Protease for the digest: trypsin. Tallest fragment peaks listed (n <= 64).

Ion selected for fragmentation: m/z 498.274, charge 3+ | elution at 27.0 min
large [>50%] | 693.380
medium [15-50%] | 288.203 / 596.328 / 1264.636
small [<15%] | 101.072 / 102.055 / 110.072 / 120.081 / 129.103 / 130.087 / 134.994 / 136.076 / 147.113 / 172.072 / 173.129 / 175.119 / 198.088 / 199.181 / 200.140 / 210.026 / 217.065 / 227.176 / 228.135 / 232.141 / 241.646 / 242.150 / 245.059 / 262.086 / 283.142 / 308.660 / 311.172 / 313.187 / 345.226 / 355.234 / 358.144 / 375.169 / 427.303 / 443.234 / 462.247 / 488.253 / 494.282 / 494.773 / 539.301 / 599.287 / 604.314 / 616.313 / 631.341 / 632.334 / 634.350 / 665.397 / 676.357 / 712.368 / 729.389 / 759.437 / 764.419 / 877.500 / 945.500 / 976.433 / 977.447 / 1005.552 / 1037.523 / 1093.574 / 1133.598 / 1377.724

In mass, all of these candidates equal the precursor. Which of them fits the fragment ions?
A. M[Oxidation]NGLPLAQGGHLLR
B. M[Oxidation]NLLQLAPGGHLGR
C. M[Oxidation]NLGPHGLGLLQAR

B, i.e. M[Oxidation]NLLQLAPGGHLGR. Count of matched b and y ions: 3 for A, 15 for B and 3 for C.

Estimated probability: 99%
Fragment assignments:
175.119 y1
232.141 y2
345.226 y3
241.646 y4^2+
539.301 y5
596.328 y6
693.380 y7
764.419 y8
877.500 y9
1005.552 y10
262.086 b2
375.169 b3
488.253 b4
616.313 b5
631.341 b12^2+
676.357 y7-NH3
494.773 y10-NH3^2+
198.088 b2-CH4SO
245.059 b2-NH3
311.172 b3-CH4SO
358.144 b3-NH3
599.287 b5-NH3
665.397 b6-CH4SO
712.368 b6-NH3
199.181 internal LL-CO
200.140 internal NL-CO
227.176 internal LL
228.135 internal NL
242.150 internal LQ
283.142 internal APGG
313.187 internal QLA
355.234 internal LLQ
462.247 internal PGGHL
101.072 Imm-Q
110.072 Imm-H